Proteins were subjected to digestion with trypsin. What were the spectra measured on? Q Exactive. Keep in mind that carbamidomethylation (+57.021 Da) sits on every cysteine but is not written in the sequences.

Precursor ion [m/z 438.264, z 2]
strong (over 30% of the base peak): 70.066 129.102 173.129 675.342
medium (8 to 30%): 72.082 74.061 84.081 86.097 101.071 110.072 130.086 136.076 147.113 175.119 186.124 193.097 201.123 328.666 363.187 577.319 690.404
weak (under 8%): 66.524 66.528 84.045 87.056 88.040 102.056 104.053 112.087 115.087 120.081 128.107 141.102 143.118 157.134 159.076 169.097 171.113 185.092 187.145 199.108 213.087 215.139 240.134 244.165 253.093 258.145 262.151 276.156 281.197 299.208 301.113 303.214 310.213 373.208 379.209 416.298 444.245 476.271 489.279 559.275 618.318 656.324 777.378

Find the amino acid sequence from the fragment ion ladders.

Converting the precursor at m/z 438.264 (2+) to neutral mass gives 874.513 Da.

Here is the y series, read from the C-terminus and starting from water plus a proton (19.018):
y1 147.113: +128.095 = K
y2 276.156: +129.043 = E
y3 363.187: +87.031 = S
y4 476.271: +113.084 = L/I
y5 577.319: +101.048 = T
y6 690.404: +113.085 = L/I
Last y ion to MH+: 185.12 = a gap that could be G + K

With a proton (1.007) as the starting point, the b ladder from the N-terminus reads:
b2 186.124: +185.117 = a gap that could be G + K
b3 299.208: +113.084 = L/I

Partial sequence: (185.117 Da)LTLSEK. Leu and Ile weigh the same, so both are written L.

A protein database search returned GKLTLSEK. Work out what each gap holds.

GK weighs 185.116, for the gap of 185.117.
The peptide's calculated mass is 874.512 Da.

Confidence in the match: high
Assignments:
y1-H2O: 129.102
L/I immonium: 86.097
b2: 186.124
K-NH3 immonium: 84.081
y6: 690.404
y1: 147.113
y5: 577.319
T immonium: 74.061
y1-NH3: 130.086
y3: 363.187
E-H2O immonium: 84.045
E immonium: 102.056
b2-NH3: 169.097
b3-H2O: 281.197
y2-H2O: 258.145
y2: 276.156
y4: 476.271
b3: 299.208
Probable co-eluting peptide: GYPDAPEK/2 at m/z 438.71, with y3 373.208, y4 444.245, y5 559.275, y6 656.324